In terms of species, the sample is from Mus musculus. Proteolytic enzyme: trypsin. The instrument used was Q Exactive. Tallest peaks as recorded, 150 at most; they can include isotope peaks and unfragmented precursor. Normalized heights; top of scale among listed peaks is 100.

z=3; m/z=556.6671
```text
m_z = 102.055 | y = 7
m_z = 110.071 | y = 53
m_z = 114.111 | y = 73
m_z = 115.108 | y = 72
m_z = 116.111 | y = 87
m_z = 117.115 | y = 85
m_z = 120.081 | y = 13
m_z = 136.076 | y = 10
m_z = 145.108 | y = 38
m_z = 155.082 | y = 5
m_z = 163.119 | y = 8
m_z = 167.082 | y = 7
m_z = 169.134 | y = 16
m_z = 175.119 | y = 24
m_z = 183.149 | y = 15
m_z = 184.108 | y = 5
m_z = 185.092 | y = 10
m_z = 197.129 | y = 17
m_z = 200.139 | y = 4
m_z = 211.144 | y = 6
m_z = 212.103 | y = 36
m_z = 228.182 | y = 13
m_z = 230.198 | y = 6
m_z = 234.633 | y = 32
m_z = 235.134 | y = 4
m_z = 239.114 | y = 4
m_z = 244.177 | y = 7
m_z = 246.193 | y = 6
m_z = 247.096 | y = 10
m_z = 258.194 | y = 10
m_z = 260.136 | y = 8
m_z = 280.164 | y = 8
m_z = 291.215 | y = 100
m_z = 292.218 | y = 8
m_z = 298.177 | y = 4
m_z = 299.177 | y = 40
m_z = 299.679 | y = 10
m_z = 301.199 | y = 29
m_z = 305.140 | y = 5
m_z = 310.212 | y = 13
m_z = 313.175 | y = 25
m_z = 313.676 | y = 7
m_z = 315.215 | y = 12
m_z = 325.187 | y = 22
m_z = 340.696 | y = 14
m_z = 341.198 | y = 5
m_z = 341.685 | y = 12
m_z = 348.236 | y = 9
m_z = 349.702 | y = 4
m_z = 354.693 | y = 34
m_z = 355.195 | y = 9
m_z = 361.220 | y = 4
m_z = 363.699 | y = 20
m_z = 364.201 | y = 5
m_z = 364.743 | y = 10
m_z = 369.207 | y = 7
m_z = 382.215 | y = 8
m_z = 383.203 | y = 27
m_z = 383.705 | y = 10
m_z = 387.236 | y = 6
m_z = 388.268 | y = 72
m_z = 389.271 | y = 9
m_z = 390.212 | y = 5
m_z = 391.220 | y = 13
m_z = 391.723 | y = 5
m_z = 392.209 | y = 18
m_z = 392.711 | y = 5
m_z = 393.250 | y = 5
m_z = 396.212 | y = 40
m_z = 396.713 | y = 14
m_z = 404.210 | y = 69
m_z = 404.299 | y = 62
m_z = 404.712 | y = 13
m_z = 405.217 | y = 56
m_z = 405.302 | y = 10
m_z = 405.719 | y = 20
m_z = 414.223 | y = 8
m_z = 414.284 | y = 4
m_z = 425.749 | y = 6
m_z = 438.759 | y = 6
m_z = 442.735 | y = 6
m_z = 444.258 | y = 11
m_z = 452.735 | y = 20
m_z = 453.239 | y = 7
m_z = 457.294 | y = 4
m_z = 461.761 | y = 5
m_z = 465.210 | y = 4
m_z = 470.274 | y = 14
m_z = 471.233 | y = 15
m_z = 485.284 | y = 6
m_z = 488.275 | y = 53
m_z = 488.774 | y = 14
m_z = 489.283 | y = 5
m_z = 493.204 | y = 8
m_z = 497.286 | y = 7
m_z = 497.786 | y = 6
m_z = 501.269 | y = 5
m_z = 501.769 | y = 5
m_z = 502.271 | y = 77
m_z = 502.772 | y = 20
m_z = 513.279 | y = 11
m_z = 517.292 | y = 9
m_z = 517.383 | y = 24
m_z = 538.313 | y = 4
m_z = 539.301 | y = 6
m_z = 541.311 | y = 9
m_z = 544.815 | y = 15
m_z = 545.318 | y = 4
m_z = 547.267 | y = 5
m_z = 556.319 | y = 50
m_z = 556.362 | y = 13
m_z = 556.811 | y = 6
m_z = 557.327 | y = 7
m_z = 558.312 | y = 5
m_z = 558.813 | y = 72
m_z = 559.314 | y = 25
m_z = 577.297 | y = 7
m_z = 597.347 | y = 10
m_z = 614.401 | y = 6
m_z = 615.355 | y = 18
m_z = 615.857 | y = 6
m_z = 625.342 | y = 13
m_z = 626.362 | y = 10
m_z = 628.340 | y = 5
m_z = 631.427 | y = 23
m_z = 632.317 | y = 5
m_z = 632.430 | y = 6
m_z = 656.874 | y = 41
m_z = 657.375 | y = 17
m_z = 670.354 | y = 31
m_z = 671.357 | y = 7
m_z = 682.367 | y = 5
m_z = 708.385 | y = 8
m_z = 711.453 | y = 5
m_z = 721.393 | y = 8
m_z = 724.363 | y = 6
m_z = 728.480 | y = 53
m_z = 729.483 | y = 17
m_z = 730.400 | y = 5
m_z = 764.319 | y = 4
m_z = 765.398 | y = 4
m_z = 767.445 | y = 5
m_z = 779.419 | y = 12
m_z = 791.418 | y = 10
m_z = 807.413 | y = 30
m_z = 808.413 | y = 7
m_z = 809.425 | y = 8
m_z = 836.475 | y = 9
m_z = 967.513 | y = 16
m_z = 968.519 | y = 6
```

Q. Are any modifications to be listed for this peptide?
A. Yes, it has an iTRAQ 4-plex tag on the N-terminus and an iTRAQ 4-plex tag on K12.

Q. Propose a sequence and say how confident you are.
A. [iTRAQ4plex]-LETHTTLPNILK[iTRAQ4plex]
Probability: 0.99

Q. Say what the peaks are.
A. immonium E 102.055, immonium H 110.071, tag reporter 114.111, tag reporter 115.108, tag reporter 116.111, tag reporter 117.115, intact tag 145.108, a1 230.198, b1 258.194, y1 291.215, y1 isotope 292.218, b4++ 313.175, b4++ isotope 313.676, int(LPN) 325.187, b5-H2O++ 354.693, b5-H2O++ isotope 355.195, b5++ 363.699, b5++ isotope 364.201, y5++ 364.743, b2 387.236, y2 404.299, y2 isotope 405.302, b6++ 414.223, b7-H2O++ 461.761, b3-H2O 470.274, y3 517.383, a4 597.347, y4-NH3 614.401, b4 625.342, y4 631.427, y4 isotope 632.430, b5-H2O 708.385, y5-NH3 711.453, y5 728.480, y5 isotope 729.483, b6-H2O 809.425

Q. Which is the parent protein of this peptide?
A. Phospholipase B1, membrane-associated (Plb1, Q3TTY0), residues 1139 to 1150.

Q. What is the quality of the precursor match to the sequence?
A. The deviation from the calculated m/z of 556.6693 is -4.0 ppm.

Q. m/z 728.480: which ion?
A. The identity of the m/z 728.480 peak is y5: the last 5 residues (PNILK), charge 1+.

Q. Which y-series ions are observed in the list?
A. y1, y2, y3, y4 and y5.